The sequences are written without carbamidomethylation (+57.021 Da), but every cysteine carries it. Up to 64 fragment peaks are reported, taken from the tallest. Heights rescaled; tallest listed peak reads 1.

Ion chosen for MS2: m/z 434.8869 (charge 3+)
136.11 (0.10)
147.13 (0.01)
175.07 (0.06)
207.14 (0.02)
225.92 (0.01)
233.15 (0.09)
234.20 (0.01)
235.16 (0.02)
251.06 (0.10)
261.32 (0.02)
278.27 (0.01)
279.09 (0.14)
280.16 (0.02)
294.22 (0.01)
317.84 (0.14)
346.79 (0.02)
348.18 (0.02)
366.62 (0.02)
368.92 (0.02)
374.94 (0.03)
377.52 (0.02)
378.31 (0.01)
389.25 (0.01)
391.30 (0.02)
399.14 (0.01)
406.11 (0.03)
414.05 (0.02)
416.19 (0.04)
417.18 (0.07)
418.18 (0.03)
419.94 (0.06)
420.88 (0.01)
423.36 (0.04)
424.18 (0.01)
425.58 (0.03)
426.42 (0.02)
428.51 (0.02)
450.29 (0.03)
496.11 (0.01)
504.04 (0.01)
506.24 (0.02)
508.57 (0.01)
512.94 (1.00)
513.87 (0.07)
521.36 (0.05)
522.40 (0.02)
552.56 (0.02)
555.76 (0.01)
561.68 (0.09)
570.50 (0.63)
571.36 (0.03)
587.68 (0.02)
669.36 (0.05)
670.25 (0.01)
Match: YDFQDLAFRK, probability 99%
Mods: none | Theoretical neutral mass: 1301.6404 Da | Error: -1.2 ppm | Bond coverage: 5 of 9
Annotated peaks: imm Y = 136.11, a2 = 251.06, b2 = 279.09, y5++ = 317.84, y3 = 450.29, y8++ = 512.94, y4 = 521.36, y4 iso1 = 522.40, y9-H2O++ or y9-NH3++ = 561.68, y9++ = 570.50, b5 = 669.36, b5 iso1 = 670.25

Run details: The sample was taken from Trypanosoma brucei brucei TREU927. Recorded for this sample: strain: TREU927; material: affinity-purified mitoribosomal small subunit assembly intermediate. The proteins underwent trypsin digestion. The instrument in this experiment was LTQ Orbitrap Elite. MS2 resolution: low (0.5 m/z tolerance).